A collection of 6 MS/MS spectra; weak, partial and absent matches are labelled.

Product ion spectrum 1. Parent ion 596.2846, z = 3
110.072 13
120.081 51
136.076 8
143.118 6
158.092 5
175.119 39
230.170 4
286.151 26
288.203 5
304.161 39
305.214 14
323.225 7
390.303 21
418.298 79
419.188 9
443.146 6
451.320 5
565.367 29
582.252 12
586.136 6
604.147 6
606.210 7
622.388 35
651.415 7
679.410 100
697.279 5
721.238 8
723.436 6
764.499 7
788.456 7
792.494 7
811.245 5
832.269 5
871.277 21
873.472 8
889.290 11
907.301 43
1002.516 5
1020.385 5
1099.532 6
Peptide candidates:
1) [TMTpro]-IFTTIGEDYDER plus an aluminium ion in place of three protons (+23.958 Da), site not determined (high)
What each peak is:
120.08: imm F
136.08: imm Y
158.09: y1-NH3
175.12: y1
286.15: y2-H2O
304.16: y2
305.21: cleaved tag
390.30: a1
418.30: b1
419.19: y3
565.37: b2
582.25: y4
721.24: y5
832.27: y6-H2O
889.29: y7-H2O
907.30: y7
1020.39: y8

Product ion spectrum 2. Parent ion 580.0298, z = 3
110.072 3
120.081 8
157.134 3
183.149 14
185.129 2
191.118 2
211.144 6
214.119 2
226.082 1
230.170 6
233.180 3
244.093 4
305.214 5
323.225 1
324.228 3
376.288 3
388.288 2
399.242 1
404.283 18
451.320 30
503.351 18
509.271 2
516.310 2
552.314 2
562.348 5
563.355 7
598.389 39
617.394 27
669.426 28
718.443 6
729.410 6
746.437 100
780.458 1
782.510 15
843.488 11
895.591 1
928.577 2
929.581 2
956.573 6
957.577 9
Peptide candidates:
1) [TMTpro]-VVNEPILAFK[TMTpro] (very high)
Calculated mass: 1737.0686 Da
Precursor mass error: -0.6 ppm
What each peak is:
120.08: imm F
157.13: int(LA-CO)
183.15: int(PI-CO)
185.13: int(LA)
211.14: int(PI)
214.12: int(VN)
226.08: int(NE-H2O)
244.09: int(NE)
305.21: cleaved tag
324.23: int(PIL)
376.29: a1
404.28: b1
451.32: y1
503.35: b2
598.39: y2
617.39: b3
669.43: y3
718.44: a4
729.41: b4-NH3
746.44: b4
782.51: y4
843.49: b5
895.59: y5
928.58: a6
956.57: b6

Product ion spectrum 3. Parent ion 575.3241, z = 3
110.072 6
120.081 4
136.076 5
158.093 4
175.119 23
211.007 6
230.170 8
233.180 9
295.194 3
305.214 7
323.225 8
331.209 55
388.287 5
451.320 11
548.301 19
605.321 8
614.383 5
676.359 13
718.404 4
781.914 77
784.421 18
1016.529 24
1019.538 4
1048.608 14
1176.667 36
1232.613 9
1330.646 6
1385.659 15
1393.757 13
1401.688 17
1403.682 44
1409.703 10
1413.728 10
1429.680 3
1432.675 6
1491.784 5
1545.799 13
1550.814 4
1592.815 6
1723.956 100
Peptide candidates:
1) [TMTpro]-GADGAP[Oxidation]GK[TMTpro]DGVR (low)
What each peak is:
158.09: y1-NH3
175.12: y1
305.21: cleaved tag
331.21: y3
548.30: b3
605.32: b4
676.36: b5
718.40: int(P[Oxidation]GK[TMTpro]D)
1048.61: y7
1176.67: y9
1393.76: b9
1723.96: p

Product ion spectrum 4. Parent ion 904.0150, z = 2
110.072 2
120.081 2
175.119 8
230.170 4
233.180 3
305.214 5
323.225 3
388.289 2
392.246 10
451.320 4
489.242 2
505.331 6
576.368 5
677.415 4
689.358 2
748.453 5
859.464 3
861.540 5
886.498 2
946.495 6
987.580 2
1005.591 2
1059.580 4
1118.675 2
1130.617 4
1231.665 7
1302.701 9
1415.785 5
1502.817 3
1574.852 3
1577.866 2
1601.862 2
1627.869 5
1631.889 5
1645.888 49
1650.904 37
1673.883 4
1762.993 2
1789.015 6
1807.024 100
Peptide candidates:
1) [TMTpro]-SIATALSGLSLGAGER (very high)
Calculated mass: 1806.0172 Da
Precursor mass error: -1.0 ppm
Specificity: one end was not made by the enzyme
What each peak is:
175.12: y1
305.21: cleaved tag
392.25: b1
489.24: y5
505.33: b2
576.37: b3
677.42: b4
689.36: y7
748.45: b5
859.46: y9
861.54: b6
946.50: y10
987.58: b8-H2O
1005.59: b8
1059.58: y11
1118.68: b9
1130.62: y12
1231.67: y13
1302.70: y14
1415.79: y15
1807.02: p

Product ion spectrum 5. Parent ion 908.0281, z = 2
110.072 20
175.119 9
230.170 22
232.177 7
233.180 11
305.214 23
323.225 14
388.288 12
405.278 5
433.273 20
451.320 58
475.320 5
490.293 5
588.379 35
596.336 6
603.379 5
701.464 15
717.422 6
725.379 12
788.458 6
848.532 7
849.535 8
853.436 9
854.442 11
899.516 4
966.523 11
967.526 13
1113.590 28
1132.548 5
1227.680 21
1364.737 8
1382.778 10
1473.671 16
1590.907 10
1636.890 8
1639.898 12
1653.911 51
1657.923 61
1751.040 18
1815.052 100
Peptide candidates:
1) [TMTpro]-QYEQLFLHK[TMTpro] isolated at M+1 (very high)
Calculated mass: 1813.0384 Da
What each peak is:
110.07: imm H
305.21: cleaved tag
405.28: a1
433.27: b1
451.32: y1
588.38: y2
596.34: b2
701.46: y3
725.38: b3
848.53: y4
849.54: y4 isotope
853.44: b4
854.44: b4 isotope
966.52: b5
967.53: b5 isotope
1113.59: b6

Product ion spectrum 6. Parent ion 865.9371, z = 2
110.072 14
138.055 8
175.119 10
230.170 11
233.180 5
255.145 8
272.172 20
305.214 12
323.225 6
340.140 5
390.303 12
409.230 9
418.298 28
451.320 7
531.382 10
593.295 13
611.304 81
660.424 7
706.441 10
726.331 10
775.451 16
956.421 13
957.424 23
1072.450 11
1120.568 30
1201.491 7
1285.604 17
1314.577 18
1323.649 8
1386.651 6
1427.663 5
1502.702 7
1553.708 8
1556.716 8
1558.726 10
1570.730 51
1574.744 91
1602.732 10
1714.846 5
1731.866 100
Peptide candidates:
1) [TMTpro]-LIEDTEDW[Oxidation]HPR (moderate)
What each peak is:
110.07: imm H
175.12: y1
255.15: y2-NH3
272.17: y2
305.21: cleaved tag
390.30: a1
409.23: y3
418.30: b1
531.38: b2
593.30: y4-H2O
611.30: y4
660.42: b3
726.33: y5
775.45: b4
956.42: y7
1120.57: b7

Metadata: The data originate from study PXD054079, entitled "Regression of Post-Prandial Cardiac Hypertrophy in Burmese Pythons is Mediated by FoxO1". Species of origin: Python bivittatus. Digestion enzyme: trypsin. Spectrometer: Q Exactive HF-X. Fragments with a clear isotope pattern were recalculated as singly charged ions.